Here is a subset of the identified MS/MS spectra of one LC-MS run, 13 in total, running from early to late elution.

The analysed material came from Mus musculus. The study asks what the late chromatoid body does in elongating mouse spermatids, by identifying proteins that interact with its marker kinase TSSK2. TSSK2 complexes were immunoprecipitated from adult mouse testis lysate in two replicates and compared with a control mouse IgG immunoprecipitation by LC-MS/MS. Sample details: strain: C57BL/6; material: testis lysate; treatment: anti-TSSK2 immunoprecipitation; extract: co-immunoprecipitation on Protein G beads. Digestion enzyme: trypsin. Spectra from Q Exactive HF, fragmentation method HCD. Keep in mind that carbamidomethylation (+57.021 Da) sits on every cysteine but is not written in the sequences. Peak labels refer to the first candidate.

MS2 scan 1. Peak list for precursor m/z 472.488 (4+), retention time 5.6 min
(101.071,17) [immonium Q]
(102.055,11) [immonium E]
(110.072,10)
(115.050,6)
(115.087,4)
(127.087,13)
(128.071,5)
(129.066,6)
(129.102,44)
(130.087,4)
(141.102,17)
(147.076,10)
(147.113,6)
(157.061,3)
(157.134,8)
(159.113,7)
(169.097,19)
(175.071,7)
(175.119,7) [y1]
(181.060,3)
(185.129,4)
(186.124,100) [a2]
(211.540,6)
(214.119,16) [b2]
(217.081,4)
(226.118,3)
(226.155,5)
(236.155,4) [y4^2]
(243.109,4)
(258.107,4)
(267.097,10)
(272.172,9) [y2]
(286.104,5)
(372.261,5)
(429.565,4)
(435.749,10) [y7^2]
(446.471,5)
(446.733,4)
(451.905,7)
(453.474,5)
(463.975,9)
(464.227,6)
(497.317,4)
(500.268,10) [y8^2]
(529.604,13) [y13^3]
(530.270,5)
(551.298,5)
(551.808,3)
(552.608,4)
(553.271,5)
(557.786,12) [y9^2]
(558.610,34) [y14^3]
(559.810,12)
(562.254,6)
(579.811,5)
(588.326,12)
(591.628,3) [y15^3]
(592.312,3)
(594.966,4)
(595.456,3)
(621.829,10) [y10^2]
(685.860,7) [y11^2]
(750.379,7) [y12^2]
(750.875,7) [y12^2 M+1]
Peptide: NVSSEQKDENREAKPR (0.99)

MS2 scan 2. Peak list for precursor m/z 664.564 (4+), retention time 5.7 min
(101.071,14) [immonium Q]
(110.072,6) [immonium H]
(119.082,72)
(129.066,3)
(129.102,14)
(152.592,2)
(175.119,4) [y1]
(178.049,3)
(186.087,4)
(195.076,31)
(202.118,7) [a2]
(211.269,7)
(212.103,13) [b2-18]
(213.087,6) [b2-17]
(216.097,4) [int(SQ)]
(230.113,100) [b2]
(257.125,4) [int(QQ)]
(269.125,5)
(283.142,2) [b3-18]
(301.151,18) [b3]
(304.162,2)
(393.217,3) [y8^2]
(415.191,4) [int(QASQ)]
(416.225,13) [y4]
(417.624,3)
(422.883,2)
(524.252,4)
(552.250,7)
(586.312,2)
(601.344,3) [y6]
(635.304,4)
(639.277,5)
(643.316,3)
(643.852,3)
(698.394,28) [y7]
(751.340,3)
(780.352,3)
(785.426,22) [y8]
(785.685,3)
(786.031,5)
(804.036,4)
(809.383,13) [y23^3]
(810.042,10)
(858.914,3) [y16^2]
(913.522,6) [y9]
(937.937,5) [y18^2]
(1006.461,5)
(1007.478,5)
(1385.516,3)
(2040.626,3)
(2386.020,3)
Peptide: TQASQQHSASSQEDEQKSPGKGPSR (0.99)

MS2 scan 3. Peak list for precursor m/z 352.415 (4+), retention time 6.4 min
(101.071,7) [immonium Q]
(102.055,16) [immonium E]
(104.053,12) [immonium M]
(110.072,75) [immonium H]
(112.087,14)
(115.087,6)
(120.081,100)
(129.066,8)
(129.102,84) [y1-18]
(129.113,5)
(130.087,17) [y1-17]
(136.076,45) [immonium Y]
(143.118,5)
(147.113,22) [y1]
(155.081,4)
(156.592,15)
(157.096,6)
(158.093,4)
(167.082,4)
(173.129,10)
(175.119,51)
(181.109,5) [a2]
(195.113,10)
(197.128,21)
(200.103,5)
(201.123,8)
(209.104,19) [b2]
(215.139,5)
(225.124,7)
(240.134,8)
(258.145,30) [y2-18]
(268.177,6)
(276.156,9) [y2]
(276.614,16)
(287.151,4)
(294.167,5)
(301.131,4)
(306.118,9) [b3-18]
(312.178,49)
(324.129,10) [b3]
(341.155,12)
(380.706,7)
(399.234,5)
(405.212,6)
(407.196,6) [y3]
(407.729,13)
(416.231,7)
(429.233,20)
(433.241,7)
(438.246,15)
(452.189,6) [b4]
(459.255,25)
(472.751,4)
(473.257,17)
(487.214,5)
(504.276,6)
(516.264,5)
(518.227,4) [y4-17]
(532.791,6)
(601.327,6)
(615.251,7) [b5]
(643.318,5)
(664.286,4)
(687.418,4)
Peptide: HADQYKEQMEK (0.99)

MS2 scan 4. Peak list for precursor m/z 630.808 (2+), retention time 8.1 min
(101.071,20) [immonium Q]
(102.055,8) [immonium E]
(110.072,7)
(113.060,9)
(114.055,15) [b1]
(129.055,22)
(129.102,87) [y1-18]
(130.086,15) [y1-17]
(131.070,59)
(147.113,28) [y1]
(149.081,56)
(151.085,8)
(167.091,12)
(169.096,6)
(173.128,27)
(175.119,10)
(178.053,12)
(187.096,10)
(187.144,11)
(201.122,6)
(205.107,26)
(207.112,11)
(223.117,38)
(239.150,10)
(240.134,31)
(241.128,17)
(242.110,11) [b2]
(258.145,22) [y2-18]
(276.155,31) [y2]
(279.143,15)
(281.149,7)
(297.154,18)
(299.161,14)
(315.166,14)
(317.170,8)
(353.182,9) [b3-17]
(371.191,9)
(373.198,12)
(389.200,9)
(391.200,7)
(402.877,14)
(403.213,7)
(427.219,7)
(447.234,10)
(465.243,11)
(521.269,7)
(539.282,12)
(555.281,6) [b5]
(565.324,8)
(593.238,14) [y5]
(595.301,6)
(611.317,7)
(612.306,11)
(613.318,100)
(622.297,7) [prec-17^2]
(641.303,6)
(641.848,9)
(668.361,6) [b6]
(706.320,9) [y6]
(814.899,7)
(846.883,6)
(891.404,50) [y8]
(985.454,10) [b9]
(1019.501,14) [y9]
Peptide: (ac)-AQKGQLSDDEK (0.99)

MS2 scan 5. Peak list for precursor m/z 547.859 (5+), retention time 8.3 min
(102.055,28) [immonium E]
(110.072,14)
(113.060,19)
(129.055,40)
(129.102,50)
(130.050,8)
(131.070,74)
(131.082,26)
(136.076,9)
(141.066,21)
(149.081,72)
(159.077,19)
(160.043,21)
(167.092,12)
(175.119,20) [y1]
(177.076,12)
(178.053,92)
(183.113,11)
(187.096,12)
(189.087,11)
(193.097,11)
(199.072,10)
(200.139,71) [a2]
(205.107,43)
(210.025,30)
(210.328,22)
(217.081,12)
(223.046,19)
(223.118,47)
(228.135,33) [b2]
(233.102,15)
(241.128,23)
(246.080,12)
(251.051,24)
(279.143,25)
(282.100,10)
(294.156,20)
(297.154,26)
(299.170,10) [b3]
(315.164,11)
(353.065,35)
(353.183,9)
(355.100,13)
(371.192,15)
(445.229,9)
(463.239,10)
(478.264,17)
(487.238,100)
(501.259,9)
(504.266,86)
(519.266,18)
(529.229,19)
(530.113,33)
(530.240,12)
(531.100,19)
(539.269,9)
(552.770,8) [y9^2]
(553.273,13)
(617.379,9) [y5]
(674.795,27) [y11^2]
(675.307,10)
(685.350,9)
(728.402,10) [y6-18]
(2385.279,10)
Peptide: NLAKPGVTSTSDSEDEDDQEGEKKR (0.90)

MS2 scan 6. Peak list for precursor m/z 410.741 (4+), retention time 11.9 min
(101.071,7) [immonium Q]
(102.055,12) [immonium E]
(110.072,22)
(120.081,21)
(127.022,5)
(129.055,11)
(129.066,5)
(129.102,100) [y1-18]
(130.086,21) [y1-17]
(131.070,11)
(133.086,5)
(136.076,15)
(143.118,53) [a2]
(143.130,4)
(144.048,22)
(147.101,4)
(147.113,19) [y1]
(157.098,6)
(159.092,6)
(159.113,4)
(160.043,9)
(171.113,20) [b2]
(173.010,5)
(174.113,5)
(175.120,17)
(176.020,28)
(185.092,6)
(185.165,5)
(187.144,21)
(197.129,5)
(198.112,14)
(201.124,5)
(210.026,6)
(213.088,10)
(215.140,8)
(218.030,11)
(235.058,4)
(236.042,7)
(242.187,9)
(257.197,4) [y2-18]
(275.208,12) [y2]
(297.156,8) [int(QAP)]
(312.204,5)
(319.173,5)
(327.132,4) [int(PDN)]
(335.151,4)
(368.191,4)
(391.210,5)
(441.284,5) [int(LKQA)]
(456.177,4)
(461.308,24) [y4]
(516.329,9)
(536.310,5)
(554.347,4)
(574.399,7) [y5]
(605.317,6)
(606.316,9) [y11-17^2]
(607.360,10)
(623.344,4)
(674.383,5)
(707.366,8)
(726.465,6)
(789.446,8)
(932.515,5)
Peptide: AVLKQAPDNEISVKK (0.90)

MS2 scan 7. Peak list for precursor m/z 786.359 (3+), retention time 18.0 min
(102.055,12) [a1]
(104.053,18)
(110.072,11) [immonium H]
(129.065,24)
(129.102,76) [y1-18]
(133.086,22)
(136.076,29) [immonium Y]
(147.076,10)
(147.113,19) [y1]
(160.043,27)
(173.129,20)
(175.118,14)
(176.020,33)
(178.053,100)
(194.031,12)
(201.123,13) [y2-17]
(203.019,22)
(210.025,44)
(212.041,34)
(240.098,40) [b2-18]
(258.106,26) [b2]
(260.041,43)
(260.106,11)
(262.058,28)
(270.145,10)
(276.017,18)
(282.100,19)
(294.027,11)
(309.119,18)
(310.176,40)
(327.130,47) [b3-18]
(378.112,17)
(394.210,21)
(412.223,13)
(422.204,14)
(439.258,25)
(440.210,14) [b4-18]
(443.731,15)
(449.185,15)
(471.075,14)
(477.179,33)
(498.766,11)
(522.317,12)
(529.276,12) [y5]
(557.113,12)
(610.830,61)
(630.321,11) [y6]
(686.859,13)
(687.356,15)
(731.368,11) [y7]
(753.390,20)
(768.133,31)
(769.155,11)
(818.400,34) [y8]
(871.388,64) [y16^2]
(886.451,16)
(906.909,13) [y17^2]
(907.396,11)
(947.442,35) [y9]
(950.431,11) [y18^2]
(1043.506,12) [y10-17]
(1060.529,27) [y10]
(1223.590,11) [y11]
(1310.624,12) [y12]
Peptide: EQSISAPSSCSYLESTTSSHAK (0.99)

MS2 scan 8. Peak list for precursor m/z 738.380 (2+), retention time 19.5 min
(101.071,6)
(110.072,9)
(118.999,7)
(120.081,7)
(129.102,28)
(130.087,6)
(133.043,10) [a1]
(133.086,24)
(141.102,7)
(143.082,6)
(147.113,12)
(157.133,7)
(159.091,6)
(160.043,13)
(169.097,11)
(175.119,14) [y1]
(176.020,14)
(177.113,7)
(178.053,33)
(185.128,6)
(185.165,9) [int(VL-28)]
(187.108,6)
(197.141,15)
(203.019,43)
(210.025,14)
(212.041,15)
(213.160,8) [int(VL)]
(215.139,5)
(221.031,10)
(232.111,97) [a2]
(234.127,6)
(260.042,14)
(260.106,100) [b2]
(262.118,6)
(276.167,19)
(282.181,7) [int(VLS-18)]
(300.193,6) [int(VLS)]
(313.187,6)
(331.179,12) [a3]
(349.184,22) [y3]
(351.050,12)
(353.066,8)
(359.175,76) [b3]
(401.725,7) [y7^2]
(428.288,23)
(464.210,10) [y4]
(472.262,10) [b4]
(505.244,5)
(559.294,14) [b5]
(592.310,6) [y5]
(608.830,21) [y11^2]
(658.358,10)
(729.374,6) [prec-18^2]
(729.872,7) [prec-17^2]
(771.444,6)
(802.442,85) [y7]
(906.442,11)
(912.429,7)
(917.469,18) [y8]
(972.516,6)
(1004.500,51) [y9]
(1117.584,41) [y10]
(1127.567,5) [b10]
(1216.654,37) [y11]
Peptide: CVVLSDPLKDSSR (0.99)

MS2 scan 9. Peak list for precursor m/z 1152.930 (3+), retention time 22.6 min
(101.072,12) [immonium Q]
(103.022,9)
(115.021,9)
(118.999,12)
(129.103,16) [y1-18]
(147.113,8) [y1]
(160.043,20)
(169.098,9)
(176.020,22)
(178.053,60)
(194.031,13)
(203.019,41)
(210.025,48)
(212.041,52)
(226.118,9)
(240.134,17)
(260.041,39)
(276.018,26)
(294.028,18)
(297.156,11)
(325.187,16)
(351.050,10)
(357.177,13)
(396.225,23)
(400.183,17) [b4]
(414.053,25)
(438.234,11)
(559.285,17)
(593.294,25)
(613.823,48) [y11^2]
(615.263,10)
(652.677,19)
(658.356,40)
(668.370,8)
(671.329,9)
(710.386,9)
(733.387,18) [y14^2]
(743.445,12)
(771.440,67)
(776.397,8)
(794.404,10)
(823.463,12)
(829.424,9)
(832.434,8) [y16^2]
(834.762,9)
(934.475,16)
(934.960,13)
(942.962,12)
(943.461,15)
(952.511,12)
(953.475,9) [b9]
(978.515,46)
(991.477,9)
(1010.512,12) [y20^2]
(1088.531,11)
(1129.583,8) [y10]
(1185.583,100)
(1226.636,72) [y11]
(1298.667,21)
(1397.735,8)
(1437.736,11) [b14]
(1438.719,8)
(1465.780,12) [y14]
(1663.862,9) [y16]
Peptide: SQPSSQPLQSGQVLPSATPTPAAPPTSQQELQAK (0.90)

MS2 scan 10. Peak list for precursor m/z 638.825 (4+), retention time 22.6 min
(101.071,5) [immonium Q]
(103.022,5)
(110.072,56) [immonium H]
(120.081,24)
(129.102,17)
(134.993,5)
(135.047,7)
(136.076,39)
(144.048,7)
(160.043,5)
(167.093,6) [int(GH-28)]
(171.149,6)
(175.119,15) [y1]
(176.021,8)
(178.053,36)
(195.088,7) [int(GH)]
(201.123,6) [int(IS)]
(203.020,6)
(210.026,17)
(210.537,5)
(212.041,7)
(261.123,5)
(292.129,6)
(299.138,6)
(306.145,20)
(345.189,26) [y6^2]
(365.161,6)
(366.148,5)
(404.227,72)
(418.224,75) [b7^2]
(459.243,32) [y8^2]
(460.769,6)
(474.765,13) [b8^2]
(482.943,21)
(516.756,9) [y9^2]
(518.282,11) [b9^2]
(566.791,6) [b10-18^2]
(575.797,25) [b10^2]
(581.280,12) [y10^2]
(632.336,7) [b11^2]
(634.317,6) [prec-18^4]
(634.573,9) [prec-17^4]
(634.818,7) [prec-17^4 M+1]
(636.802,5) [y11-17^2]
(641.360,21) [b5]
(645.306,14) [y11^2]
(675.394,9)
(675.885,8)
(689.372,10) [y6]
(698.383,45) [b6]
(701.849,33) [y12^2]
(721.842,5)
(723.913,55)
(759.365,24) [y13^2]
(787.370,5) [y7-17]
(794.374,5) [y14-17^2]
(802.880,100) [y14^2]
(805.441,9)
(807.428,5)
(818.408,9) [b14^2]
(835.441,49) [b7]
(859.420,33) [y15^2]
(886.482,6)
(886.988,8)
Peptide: IRELEGHISDLQEDLDSERAAR (0.99)

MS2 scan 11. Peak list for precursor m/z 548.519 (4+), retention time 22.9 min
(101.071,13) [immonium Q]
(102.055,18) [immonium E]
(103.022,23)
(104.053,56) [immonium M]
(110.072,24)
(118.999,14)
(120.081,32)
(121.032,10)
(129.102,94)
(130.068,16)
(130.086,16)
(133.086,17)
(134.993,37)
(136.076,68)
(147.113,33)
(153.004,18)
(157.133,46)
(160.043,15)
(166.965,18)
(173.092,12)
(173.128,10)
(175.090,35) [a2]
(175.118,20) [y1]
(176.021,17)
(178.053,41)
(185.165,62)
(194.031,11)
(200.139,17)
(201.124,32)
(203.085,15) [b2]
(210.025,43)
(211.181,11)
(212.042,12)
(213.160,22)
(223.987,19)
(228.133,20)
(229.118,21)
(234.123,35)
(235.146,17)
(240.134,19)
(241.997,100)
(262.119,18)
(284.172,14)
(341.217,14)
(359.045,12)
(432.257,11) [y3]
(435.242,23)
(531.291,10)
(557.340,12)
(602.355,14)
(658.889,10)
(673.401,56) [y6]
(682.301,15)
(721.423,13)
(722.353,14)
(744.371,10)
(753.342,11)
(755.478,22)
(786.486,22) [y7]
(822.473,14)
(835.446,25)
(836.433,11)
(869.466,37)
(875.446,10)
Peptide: MAEQDNKEAQEMIGALKER (0.90)

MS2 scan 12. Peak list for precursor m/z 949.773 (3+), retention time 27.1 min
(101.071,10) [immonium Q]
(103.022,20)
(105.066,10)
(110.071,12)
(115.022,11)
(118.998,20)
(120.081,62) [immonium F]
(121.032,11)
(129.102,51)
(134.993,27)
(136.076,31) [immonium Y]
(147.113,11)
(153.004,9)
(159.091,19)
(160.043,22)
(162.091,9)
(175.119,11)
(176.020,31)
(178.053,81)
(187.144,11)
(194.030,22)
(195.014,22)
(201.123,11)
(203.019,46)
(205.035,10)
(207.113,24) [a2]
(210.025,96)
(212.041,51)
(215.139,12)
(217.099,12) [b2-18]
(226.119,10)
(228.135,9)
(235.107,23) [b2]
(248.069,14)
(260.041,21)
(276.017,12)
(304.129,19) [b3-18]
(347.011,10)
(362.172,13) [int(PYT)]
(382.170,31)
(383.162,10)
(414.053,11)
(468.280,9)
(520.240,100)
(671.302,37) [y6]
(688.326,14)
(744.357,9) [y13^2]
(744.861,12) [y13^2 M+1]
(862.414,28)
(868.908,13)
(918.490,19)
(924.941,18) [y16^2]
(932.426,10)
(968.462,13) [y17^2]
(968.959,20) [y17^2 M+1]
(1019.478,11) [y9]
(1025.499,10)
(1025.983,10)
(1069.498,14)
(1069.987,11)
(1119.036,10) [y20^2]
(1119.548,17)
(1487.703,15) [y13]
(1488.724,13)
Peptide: FSSCETSLSPYTPQKDGYKPFSSFS (0.90)

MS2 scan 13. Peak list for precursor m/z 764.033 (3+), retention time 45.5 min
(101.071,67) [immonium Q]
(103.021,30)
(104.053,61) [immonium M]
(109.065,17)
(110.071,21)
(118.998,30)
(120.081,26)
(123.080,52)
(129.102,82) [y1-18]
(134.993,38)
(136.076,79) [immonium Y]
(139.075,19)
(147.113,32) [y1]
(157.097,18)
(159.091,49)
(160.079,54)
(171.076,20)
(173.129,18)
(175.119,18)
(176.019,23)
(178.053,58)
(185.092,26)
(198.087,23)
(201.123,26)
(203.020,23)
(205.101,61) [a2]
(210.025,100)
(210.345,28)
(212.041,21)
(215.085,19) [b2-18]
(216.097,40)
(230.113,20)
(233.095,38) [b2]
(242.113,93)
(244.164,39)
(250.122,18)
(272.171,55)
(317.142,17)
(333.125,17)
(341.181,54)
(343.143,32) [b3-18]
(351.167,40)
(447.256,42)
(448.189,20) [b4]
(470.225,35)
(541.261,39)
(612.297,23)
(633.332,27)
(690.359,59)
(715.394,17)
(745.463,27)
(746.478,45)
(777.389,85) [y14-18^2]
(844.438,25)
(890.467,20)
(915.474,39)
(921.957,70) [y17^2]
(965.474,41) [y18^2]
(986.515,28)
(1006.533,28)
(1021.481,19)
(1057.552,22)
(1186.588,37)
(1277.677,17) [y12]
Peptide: MTQSPSSMYVSLGEAVTITCK (0.90)